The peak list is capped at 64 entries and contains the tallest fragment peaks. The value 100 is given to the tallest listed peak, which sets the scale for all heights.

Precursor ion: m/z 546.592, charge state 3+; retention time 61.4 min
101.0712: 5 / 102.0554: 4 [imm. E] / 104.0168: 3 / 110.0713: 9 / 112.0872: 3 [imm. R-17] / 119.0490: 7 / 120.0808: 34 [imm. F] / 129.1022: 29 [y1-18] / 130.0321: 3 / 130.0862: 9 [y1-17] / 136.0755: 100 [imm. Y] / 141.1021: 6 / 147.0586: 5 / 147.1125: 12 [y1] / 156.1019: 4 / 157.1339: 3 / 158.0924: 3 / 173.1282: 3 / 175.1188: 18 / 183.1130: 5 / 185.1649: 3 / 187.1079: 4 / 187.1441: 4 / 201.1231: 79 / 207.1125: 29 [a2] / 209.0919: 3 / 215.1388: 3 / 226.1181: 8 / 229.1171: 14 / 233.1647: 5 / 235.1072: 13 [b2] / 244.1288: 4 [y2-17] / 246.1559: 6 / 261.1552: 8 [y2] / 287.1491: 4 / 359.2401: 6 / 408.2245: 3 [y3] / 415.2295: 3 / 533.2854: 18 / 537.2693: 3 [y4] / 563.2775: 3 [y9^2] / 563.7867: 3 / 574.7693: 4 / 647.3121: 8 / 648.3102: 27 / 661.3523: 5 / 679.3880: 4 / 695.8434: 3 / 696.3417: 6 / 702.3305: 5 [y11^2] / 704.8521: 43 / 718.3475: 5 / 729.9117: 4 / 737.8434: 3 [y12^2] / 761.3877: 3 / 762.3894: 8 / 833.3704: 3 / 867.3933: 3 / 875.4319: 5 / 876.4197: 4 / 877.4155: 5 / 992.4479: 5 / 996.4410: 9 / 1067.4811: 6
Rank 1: YAYDGRDFIEFNK
Chance of being right: 0.99
Theoretical neutral mass: 1636.7522 Da
Cleavages seen: 7 of 12
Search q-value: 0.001
Neutral mass: 1636.754 Da
Order not shown by the fragments: Y3-D4, G5-I9

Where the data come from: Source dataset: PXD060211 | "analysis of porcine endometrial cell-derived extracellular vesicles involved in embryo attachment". This sample is of Sus scrofa domesticus origin. Sample conditions: strain: primary endometrial cells; material: extracellular vesicles from cell culture medium; medium: DMEM without fetal bovine serum. Enzymatic digestion was performed using trypsin. Measured on Q Exactive.